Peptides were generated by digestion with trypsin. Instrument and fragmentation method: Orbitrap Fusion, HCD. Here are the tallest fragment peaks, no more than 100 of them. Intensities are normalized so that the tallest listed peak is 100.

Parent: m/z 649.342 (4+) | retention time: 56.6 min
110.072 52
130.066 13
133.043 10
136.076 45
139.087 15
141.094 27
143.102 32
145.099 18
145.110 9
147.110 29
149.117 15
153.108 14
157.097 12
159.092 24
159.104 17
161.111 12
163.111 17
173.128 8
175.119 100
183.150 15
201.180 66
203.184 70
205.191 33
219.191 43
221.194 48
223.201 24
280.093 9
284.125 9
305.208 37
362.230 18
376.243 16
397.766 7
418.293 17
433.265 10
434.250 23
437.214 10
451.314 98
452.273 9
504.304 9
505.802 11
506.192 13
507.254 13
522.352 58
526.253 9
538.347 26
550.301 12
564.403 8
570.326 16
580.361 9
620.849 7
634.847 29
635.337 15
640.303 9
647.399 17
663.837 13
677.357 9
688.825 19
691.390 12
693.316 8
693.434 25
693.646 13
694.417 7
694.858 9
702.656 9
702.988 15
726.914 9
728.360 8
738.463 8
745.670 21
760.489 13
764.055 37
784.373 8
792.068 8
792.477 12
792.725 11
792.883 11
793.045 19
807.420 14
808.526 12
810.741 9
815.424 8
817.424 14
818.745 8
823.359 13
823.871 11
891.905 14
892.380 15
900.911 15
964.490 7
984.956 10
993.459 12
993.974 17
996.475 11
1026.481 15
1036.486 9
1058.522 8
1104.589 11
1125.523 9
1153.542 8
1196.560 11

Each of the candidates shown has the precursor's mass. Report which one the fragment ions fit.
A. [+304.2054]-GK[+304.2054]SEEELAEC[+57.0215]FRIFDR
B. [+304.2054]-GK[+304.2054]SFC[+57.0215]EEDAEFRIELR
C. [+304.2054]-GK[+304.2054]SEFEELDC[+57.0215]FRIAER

It is A, [+304.2054]-GK[+304.2054]SEEELAEC[+57.0215]FRIFDR. The matched b and y ions number 16 for A, 5 for B and 7 for C.

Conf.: 99%
Peak annotations: y1 at 175.12 | b6²⁺ at 634.85 | b1 at 362.23 | b5²⁺ at 570.33 | y14²⁺ at 900.91 | y14-H2O²⁺ at 891.91 | b15³⁺ at 807.42 | y10²⁺ at 663.84 | y7²⁺ at 507.25 | y4 at 550.30 | b7²⁺ at 691.39 | b4²⁺ at 505.80 | y7-NH3 at 996.48 | y9-NH3 at 1196.56 | y12²⁺ at 792.88 | y3 at 437.21 | C(cam) immonium at 133.04 | y8-NH3 at 1125.52 | b8²⁺ at 726.91 | y12-NH3²⁺ at 784.37 | y11²⁺ at 728.36 | b2²⁺ at 397.77